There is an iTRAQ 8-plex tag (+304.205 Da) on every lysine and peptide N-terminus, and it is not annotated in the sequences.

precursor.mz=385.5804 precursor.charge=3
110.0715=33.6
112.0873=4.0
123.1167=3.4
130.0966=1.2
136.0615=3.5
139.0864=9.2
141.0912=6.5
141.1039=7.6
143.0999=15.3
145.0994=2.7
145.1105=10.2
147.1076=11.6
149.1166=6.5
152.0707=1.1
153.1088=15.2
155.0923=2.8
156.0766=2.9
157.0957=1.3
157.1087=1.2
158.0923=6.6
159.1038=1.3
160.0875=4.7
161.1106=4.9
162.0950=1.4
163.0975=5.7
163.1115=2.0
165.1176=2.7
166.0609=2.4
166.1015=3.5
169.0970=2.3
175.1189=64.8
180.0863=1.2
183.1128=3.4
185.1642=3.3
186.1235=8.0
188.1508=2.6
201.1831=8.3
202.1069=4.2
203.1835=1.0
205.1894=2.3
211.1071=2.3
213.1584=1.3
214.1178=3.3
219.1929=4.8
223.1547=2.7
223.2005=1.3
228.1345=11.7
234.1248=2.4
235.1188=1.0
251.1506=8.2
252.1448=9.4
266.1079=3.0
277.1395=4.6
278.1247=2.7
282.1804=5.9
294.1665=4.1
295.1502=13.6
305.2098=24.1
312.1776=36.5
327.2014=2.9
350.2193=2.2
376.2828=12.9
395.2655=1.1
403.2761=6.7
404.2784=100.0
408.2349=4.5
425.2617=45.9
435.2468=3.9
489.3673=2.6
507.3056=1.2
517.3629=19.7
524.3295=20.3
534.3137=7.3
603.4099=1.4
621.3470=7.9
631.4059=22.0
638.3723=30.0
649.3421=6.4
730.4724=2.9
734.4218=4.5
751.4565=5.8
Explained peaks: 110.07 imm. H, 112.09 imm. R-NH3, 157.11 y(1)-H2O, 158.09 y(1)-NH3, 175.12 y(1), 185.16 VL-CO internal, 186.12 NV-CO internal, 213.16 VL internal, 214.12 NV internal, 223.15 LH-CO internal, 228.13 LN internal, 251.15 LH internal, 294.17 y(2)-H2O, 295.15 y(2)-NH3, 305.21 cleaved tag, 312.18 y(2), 327.20 LNV internal, 350.22 VLH internal, 376.28 a(1), 404.28 b(1), 408.23 y(3)-NH3, 425.26 y(3), 489.37 a(2), 507.31 y(4)-NH3, 517.36 b(2), 524.33 y(4), 603.41 a(3), 621.35 y(5)-NH3, 631.41 b(3), 638.37 y(5), 730.47 b(4), 751.46 y(6)
Top hit: VLNVLHR
Conf.: very high, 99%
Could also be: nothing close
PTMs: only the fixed ones
Precursor error: -3.9 ppm
Matched intensity: 70%
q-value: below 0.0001
Residues the ladder does not order: none

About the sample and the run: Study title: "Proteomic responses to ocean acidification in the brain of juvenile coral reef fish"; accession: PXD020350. This one is from Acanthochromis polyacanthus. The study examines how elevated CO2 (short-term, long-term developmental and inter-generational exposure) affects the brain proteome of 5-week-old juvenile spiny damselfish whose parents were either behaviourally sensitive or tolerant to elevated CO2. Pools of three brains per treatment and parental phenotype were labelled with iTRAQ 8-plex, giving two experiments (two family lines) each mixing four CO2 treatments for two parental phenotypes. The sample: material: whole brain; time: juvenile, 5 weeks old; extract: protein, tryptic peptides, SCX fractionated; mixed channels: control and elevated CO2 (short-term, long-term, inter-generational) for sensitive and tolerant parental phenotypes. For digestion, trypsin was used. Recorded on Q Exactive HF.